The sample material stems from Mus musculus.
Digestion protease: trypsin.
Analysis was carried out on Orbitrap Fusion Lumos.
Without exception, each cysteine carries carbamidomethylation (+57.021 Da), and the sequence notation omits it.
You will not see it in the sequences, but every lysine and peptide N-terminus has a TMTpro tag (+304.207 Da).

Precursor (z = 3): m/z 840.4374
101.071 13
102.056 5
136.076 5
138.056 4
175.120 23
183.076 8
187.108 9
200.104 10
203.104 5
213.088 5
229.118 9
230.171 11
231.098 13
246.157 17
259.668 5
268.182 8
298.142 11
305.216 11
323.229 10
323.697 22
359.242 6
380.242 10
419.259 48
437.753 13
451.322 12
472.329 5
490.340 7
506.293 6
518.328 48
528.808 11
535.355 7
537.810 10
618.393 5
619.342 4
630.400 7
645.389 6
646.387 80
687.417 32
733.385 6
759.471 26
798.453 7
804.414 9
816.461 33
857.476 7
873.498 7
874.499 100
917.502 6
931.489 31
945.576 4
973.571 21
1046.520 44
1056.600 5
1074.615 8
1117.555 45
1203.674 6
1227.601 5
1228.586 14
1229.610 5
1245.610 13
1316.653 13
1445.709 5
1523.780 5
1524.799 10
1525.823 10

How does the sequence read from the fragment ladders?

Precursor record: m/z 840.4374 | charge 3+ | neutral mass 2518.290 Da.

y ions in order from the C-terminus, measured from water plus a proton (19.018):
y1 175.120: +156.102 = R
y2 246.157: +71.037 = A
y3 359.242: +113.085 = L/I
y4 472.329: +113.087 = L/I
y6 630.400: +158.071 = a gap that fits A + S, or G + T (order open)
y7 687.417: +57.017 = G
y8 816.461: +129.044 = E
y9 931.489: +115.028 = D
y10 1046.520: +115.031 = D
y11 1117.555: +71.035 = A
y12 1245.610: +128.055 = Q
y13 1316.653: +71.043 = A
How far from the last y ion to MH+? 1202.64 = a gap, left open

b ions: N-terminus first, starting mass one proton (1.007):
b1 419.259: +418.252 = N with the terminal +304.21
b2 518.328: +99.069 = V
b3 646.387: +128.059 = Q
b4 759.471: +113.084 = L/I
b5 874.499: +115.028 = D
b6 973.571: +99.072 = V
b7 1074.615: +101.044 = T

From b 1074.615, y 1316.653 and the neutral mass: 129.04 = E

So far the sequence reads NVQLDVTEAQADDEG[158.071]LLAR, with masses in place of the unread parts. Each L may be isoleucine.

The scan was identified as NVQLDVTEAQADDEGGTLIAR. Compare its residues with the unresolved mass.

Gap 158.071 -> GT (158.069)
Whole peptide: calculated 2518.284 Da, measured 2518.290.

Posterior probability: 0.99
What each peak is: 175.120 [y1+], 246.157 [y2+], 359.242 [y3+], 472.329 [y4+], 630.400 [y6+], 687.417 [y7+], 816.461 [y8+], 931.489 [y9+], 1046.520 [y10+], 1117.555 [y11+], 1245.610 [y12+], 1316.653 [y13+], 419.259 [b1+], 518.328 [b2+], 646.387 [b3+], 759.471 [b4+], 874.499 [b5+], 973.571 [b6+], 1074.615 [b7+], 798.453 [y8-H2O+], 1227.601 [y12-H2O+], 1228.586 [y12-NH3+], 857.476 [b5-NH3+], 1056.600 [b7-H2O+], 618.393 [a3+], 945.576 [a6+], 200.104 [int AQ], 203.104 [int TE-CO], 213.088 [int TE-H2O], 229.118 [int LD], 231.098 [int TE], 101.071 [Imm-Q], 102.056 [Imm-E], 305.216 [whole tag]